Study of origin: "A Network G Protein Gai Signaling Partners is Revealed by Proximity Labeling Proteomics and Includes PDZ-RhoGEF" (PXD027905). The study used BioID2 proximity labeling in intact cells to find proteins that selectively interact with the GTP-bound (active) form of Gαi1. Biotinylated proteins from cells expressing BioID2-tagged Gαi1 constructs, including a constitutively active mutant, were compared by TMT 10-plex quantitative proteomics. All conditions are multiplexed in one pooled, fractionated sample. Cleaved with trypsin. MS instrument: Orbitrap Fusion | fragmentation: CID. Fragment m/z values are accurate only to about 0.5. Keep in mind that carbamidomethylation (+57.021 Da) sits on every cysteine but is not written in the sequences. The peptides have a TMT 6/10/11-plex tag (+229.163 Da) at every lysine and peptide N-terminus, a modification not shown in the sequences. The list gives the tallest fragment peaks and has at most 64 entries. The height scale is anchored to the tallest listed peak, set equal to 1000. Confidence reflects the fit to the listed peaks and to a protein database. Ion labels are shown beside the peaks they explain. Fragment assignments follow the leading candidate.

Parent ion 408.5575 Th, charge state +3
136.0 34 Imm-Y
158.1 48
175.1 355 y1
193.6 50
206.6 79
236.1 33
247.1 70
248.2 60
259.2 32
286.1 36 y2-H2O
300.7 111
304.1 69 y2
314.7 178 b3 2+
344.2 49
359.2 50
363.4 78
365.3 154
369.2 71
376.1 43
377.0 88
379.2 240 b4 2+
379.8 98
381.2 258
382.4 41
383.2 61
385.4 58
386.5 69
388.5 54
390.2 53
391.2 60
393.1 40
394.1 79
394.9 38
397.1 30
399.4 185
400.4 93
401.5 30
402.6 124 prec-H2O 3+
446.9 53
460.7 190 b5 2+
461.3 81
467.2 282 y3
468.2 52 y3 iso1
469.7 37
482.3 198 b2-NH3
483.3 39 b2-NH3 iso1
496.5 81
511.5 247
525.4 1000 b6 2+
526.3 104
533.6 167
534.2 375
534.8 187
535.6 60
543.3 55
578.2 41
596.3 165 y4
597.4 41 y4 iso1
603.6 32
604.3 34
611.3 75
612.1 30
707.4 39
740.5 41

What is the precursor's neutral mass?
1222.651 Da, found by subtracting 1.00728 from the m/z and multiplying the difference by 3.

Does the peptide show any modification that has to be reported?
Nope.

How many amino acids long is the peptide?
7 residues.

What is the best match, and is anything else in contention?
RLEEYER
Confidence: confident, 99%
Other candidates: none

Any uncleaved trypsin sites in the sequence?
The peptide has 1, after R1.

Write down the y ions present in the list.
y1, y2, y3 and y4.

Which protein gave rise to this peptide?
Ras GTPase-activating protein nGAP (RASAL2, Q9UJF2), residues 1006 to 1012.